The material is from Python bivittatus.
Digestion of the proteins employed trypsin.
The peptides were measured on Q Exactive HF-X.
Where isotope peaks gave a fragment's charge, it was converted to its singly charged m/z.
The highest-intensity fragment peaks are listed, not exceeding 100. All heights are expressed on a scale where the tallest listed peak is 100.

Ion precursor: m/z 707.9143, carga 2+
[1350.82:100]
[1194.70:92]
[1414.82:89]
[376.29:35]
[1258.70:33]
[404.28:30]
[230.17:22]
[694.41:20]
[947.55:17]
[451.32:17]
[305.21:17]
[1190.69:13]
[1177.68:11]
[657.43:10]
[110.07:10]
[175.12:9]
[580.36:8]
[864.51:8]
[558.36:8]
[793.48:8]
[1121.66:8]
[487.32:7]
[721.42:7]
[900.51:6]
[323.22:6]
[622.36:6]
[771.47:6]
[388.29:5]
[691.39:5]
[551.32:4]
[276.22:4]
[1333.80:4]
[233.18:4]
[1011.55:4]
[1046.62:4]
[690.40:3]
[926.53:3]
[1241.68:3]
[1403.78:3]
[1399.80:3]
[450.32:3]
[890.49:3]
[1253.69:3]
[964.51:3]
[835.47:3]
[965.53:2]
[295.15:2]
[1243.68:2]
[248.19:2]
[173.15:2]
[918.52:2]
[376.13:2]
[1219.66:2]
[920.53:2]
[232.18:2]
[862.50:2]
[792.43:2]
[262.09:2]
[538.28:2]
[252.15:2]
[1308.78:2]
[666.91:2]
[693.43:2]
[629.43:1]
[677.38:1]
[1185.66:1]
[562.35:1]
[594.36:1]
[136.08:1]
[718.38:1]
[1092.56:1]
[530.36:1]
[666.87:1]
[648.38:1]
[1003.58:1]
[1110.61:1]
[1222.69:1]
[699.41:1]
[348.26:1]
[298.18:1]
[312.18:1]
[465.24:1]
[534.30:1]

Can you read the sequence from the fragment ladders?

The precursor ion (m/z 707.9143, charge 2+) has a neutral mass of 1413.814 Da.

y ladder (C-terminus first), start = water + proton (19.018):
y1 451.32: +432.30 = K(+304.21)
y2 580.36: +129.04 = E
y3 694.41: +114.05 = N
y4 793.48: +99.07 = V
y5 864.51: +71.03 = A
y6 1011.55: +147.04 = M(+15.99)
Remainder from the last y ion to MH+: 403.27 = V with the terminal +304.21

b ladder from the N-terminus, baseline proton = 1.007:
b1 404.28: +403.27 = V with the terminal +304.21
b2 551.32: +147.04 = M(+15.99)
b3 622.36: +71.04 = A
b4 721.42: +99.06 = V
b5 835.47: +114.05 = N
b6 964.51: +129.04 = E
From the final b ion to the full peptide (MH+, water subtracted): 432.30 = K(+304.21)

The peptide assignment is [+304.2071]-VM[+15.9949]AVNEK[+304.2071], for which the calculated mass is 1413.815 Da.

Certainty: high
Fragment ions:
305.21,cleaved tag
376.29,a1
404.28,b1
451.32,y1
487.32,b2-CH4SO
551.32,b2
558.36,b3-CH4SO
562.35,y2-H2O
580.36,y2
594.36,a3
622.36,b3
657.43,b4-CH4SO
677.38,y3-NH3
693.43,a4
694.41,y3
699.41,p-NH3++
721.42,b4
771.47,b5-CH4SO
793.48,y4
835.47,b5
864.51,y5
900.51,b6-CH4SO
947.55,y6-CH4SO
964.51,b6
1011.55,y6
1414.82,p